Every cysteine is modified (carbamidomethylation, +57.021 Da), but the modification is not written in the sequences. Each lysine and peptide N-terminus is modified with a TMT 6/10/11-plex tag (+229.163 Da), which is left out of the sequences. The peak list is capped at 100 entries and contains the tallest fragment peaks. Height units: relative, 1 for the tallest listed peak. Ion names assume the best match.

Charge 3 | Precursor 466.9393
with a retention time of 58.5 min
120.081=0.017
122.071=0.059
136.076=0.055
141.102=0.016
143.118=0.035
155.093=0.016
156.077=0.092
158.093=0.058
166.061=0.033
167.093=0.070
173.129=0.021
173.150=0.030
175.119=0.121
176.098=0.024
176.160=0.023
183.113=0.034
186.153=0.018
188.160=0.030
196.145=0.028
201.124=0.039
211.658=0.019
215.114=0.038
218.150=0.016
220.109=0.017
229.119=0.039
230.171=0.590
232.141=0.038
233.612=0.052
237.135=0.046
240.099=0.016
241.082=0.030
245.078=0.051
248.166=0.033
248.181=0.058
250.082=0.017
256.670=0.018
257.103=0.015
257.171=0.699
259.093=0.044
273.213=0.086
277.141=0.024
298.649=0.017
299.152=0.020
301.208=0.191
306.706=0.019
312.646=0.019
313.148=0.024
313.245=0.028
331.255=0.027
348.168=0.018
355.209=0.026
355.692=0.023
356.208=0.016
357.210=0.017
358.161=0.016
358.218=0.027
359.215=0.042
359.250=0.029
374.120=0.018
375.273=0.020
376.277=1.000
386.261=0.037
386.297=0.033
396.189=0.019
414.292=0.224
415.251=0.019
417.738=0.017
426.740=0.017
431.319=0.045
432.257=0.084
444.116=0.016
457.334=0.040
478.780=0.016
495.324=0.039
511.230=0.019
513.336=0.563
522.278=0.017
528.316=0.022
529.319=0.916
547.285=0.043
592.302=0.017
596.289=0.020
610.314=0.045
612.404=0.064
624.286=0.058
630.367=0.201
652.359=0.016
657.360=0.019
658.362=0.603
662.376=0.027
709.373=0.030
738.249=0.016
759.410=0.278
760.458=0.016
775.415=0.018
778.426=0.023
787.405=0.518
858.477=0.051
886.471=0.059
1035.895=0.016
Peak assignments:
201.124 int(LD-CO)
229.119 int(LD)
230.171 intact tag
237.135 int(VH)
241.082 int(EE-H2O)
245.078 int(DE)
257.171 y2²⁺
259.093 int(EE)
273.213 a1
301.208 b1
306.706 y3²⁺
358.161 int(LDE)
359.250 y1-NH3
374.120 int(DEE)
376.277 y1
386.297 a2
414.292 b2
426.740 y5-H2O²⁺
495.324 y2-H2O
513.336 y2
529.319 b3
612.404 y3
630.367 a4
658.362 b4
759.410 a5
787.405 b5
858.477 a6
886.471 b6
Top candidate: ALDEEVHK
Estimated confidence: 0.99
Matched intensity: 75%
Bond coverage: 7 of 7
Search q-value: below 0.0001
From protein: Glutamine--fructose-6-phosphate aminotransferase [isomerizing] 1 (Gfpt1, P47856)
Protein's organism: Mus musculus

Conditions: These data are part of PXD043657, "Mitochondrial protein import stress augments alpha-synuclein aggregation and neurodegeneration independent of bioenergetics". The biological source of the sample is Mus musculus. Experimental condition: material: spinal cord, Triton X-100 insoluble fraction; extract: 0.5% Triton X-100 insoluble fraction. Protease: trypsin. MS/MS acquired on Orbitrap Fusion Lumos.